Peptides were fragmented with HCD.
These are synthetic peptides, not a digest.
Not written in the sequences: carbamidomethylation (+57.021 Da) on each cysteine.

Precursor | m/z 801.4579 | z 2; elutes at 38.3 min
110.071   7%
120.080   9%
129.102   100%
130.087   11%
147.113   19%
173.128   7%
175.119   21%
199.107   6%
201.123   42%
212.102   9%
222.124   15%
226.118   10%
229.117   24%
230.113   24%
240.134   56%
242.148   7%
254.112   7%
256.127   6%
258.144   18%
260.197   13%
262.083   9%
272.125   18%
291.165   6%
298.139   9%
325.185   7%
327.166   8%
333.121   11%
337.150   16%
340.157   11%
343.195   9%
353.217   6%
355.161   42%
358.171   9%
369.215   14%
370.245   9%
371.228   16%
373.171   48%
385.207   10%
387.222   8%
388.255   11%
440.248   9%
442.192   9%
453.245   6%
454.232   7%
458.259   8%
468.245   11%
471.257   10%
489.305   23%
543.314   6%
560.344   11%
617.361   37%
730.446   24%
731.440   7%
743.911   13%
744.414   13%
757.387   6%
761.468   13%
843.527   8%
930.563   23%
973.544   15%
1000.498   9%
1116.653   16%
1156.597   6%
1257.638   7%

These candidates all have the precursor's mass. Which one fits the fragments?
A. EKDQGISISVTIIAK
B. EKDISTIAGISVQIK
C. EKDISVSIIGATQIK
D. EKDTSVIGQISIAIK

Pick C, EKDISVSIIGATQIK.

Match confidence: high, 99%
Fragment annotation: 129.102 -> y1-H2O | 130.087 -> y1-NH3 | 147.113 -> y1 | 212.102 -> internal-GAT-H2O | 230.113 -> internal-GAT | 240.134 -> b2-H2O | 242.148 -> internal-IGA | 258.144 -> b2 | 260.197 -> y2 | 325.185 -> internal-TQI-H2O | 343.195 -> internal-TQI | 355.161 -> b3-H2O | 358.171 -> internal-GATQ | 370.245 -> y3-H2O | 371.228 -> y3-NH3 | 373.171 -> b3 | 387.222 -> internal-ISVS | 388.255 -> y3 | 468.245 -> b4-H2O | 489.305 -> y4 | 543.314 -> y5-NH3 | 560.344 -> y5 | 617.361 -> y6 | 730.446 -> y7 | 843.527 -> y8 | 930.563 -> y9 | 1116.653 -> y11